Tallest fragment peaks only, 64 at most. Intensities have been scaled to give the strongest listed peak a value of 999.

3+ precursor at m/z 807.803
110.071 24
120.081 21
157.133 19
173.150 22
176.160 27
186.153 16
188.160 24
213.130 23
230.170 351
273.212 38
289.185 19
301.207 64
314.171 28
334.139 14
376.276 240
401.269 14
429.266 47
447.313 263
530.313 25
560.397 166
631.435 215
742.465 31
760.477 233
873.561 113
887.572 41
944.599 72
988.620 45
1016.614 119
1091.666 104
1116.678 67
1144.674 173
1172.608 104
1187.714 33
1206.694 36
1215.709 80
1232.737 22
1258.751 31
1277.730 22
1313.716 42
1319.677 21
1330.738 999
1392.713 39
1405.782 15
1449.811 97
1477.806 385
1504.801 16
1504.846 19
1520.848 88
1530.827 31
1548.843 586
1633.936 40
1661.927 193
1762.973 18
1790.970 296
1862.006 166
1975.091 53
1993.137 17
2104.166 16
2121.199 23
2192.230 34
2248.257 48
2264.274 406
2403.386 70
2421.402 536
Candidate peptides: {"[TMT6plex]-AQTK[TMT6plex]EQADFALEALAK[TMT6plex]": "low, 50%", "[TMT6plex]-AQTK[TMT6plex]EQADFAIEALAK[TMT6plex]": "low, 50%"}
Neutral mass: 2420.387 Da
Fragment matches for the first candidate:
110.071 24 ?
120.081 21 imm. F
157.133 19 ?
173.150 22 ?
176.160 27 ?
186.153 16 ?
188.160 24 ?
213.130 23 ?
230.170 351 intact tag
273.212 38 a1
289.185 19 ?
301.207 64 b1
314.171 28 internal ALE
334.139 14 internal ADF
376.276 240 y1
401.269 14 a2
429.266 47 b2
447.313 263 y2
530.313 25 b3
560.397 166 y3
631.435 215 y4
742.465 31 y5-H2O
760.477 233 y5
873.561 113 y6
887.572 41 b4
944.599 72 y7
988.620 45 a5
1016.614 119 b5
1091.666 104 y8
1116.678 67 a6
1144.674 173 b6
1172.608 104 ?
1187.714 33 a7
1206.694 36 y9
1215.709 80 b7
1232.737 22 ?
1258.751 31 ?
1277.730 22 y10
1313.716 42 b8-NH3
1319.677 21 ?
1330.738 999 b8
1392.713 39 ?
1405.782 15 y11
1449.811 97 a9
1477.806 385 b9
1504.801 16 ?
1504.846 19 ?
1520.848 88 a10
1530.827 31 b10-H2O
1548.843 586 b10
1633.936 40 a11
1661.927 193 b11
1762.973 18 a12
1790.970 296 b12
1862.006 166 b13
1975.091 53 b14
1993.137 17 y14
2104.166 16 y15-NH3
2121.199 23 y15
2192.230 34 ?
2248.257 48 ?
2264.274 406 ?
2403.386 70 ?
2421.402 536 p

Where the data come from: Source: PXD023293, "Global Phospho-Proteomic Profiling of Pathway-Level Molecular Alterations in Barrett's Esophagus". Sample organism: Homo sapiens. The sample: material: esophageal biopsy; multiplexed: Barrett's esophagus, paired adjacent normal and non-Barrett's control biopsies. Proteins were digested with trypsin. These spectra were measured on Q Exactive HF-X. These are deconvoluted peaks, so an ion of higher charge, the precursor included, can appear at its 1+ m/z.